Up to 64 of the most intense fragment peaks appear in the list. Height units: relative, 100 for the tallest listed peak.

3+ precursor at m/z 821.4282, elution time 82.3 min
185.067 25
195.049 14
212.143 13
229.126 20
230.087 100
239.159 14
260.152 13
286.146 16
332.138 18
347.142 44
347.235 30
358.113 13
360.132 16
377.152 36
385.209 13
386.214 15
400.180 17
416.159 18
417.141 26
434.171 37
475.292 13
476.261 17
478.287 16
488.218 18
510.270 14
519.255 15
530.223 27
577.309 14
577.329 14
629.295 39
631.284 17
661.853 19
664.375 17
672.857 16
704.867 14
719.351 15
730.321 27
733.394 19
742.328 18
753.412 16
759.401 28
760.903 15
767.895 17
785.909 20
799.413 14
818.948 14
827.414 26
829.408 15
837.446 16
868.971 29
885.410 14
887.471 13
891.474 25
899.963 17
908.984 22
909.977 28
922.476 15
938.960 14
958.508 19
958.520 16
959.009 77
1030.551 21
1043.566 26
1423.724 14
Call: DNFGIVEGLM(ox)TTVHAITATQKTV
Estimated confidence: fairly high
Monoisotopic mass: 2461.2523 Da
Error: +4.3 ppm
Matched intensity: 25%
Bonds covered: 7 of 22
Order taken from the database: D1-F3, E7-L9, M10-T19, K21-V23
Explained peaks: 347.235 (y3); 377.152 (b3); 416.159 (b4-H2O); 417.141 (b4-NH3); 434.171 (b4); 475.292 (y4); 530.223 (b5-NH3); 629.295 (b6-NH3); 759.401 (y14^2); 899.963 (y17-H2O^2); 908.984 (y17^2); 958.508 (y18^2); 1043.566 (y20^2)

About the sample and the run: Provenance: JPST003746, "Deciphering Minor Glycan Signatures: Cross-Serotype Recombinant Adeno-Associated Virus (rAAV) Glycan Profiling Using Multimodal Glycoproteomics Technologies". Experimental condition: organism: adeno-associated virus (recombinant vector); strain: AAV serotype 5; material: purified recombinant AAV vector preparation. Cleavage enzyme: Asp-N. Mass spectrometer: timsTOF fleX MALDI-2.